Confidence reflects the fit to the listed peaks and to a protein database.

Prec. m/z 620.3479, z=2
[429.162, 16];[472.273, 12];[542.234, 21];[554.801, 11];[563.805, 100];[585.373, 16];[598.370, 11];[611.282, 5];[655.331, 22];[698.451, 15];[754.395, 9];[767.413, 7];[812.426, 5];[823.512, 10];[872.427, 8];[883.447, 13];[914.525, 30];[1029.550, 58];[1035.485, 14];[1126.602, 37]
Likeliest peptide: IPDSEIIVEPK (confident, 99%)
Monoisotopic mass: 1238.6758 Da | Precursor error: +4.4 ppm | Share of listed intensity explained: 72% | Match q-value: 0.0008 | Source protein: Protein FLUORESCENT IN BLUE LIGHT, chloroplastic (FLU, Q940U6) | Residues: 189-199 | Observed mass: 1238.681 Da | Order not fixed by the main ion series: S4-E5, V8-K11
Fragment annotation: 429.162 = int. PDSE; 472.273 = y4; 554.801 = y10-H2O^2; 563.805 = y10^2; 655.331 = b6; 698.451 = y6; 914.525 = y8; 1029.550 = y9; 1126.602 = y10

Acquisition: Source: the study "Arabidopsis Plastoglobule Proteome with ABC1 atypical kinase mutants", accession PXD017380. Sample species: Arabidopsis thaliana. Recorded for this sample: strain: Col-0; time: 2.5 weeks growth; medium: soil, 16 hour photoperiod. Protease: trypsin. What were the spectra measured on? Q Exactive.